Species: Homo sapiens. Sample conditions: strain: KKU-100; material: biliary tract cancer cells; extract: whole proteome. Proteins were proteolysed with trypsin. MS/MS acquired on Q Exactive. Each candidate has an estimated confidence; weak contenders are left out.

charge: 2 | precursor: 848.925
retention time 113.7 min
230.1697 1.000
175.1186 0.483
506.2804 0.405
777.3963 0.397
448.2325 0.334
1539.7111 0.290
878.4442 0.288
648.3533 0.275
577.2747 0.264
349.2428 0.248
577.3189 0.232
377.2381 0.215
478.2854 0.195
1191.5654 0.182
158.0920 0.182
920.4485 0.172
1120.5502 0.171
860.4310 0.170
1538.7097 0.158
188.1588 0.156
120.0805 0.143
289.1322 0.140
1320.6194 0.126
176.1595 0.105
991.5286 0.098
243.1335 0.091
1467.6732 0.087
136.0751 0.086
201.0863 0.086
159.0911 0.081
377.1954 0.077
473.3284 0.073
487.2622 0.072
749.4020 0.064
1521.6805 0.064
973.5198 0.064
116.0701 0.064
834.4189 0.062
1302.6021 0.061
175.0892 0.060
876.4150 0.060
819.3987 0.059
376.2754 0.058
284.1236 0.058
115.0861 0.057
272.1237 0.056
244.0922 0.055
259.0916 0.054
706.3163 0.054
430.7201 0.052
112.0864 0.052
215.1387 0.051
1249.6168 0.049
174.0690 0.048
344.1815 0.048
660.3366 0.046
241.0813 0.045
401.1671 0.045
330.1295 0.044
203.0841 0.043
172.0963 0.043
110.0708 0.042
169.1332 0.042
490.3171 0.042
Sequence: [TMT6plex]-FEAAETLEEAAMR
P(correct): 0.99
PTMs: a TMT 6/10/11-plex tag on the N-terminus; Calculated mass: 1695.8341 Da; Matched intensity: 75%; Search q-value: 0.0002; Protein match: Kinesin light chain 1 (KLC1, Q07866); Protein positions: 480-492; Protein's organism: Homo sapiens; Residues the ladder does not order: A11-M12
Ion assignments: 112.0864 = immonium R-17, 120.0805 = immonium F, 158.0920 = y1-17, 175.0892 = int. AM-28, 175.1186 = y1, 201.0863 = int. EA, 203.0841 = int. AM, 215.1387 = int. TL, 230.1697 = tag ion, 241.0813 = int. EE-18, 243.1335 = int. LE, 259.0916 = int. EE, 272.1237 = int. EAA, 289.1322 = y2-17, 330.1295 = int. EEA, 344.1815 = int. ETL, 349.2428 = a1, 377.1954 = y3, 377.2381 = b1, 401.1671 = int. EAAE, 448.2325 = y4, 478.2854 = a2, 506.2804 = b2, 577.2747 = y5, 577.3189 = b3, 648.3533 = b4, 706.3163 = y6, 749.4020 = a5, 777.3963 = b5, 819.3987 = y7, 860.4310 = b6-18, 878.4442 = b6, 920.4485 = y8, 973.5198 = b7-18, 991.5286 = b7, 1191.5654 = y11, 1249.6168 = b9, 1302.6021 = y12-18